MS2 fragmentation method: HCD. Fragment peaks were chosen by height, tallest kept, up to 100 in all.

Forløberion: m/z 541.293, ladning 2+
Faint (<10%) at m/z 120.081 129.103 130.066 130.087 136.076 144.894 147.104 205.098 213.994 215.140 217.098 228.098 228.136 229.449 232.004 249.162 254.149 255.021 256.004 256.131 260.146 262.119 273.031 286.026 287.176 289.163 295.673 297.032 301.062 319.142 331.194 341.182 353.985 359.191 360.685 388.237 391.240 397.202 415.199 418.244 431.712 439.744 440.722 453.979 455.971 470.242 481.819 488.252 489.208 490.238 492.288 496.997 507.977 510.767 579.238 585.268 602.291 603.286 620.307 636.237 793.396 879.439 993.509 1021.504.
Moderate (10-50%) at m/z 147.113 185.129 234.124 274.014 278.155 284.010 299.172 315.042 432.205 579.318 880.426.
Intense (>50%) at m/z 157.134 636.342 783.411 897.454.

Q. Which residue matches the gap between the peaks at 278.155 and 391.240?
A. Gap: 113.085 | Match: leucine or isoleucine (L/I) | Residue mass: 113.084

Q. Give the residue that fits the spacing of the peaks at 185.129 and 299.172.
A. A difference of 114.043 is observed; it matches asparagine (N), residue mass 114.043.

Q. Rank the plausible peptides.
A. ALNFGSTLMK - 99%

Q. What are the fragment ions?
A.
120.081 → imm F
129.103 → y1-H2O
130.087 → y1-NH3
147.113 → y1
157.134 → a2
185.129 → b2
205.098 → internal FG
215.140 → internal TL
228.136 → internal LN
234.124 → internal NF-CO
260.146 → y2-H2O
262.119 → internal NF
278.155 → y2
299.172 → b3
319.142 → internal NFG
359.191 → internal GSTL
391.240 → y3
440.722 → y8-NH3^2+
492.288 → y4
579.318 → y5
636.342 → y6
783.411 → y7
879.439 → y8-H2O
880.426 → y8-NH3
897.454 → y8
993.509 → y9-NH3

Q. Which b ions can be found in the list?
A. b2 and b3.

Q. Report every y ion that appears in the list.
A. y1, y2, y3, y4, y5, y6, y7 and y8.

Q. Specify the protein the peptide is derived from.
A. Zinc transporter ZIP11 (SLC39A11, Q8N1S5), residues 113 to 122.

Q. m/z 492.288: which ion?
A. Peak at m/z 492.288, assigned y4: the last 4 residues (TLMK), charge 1+.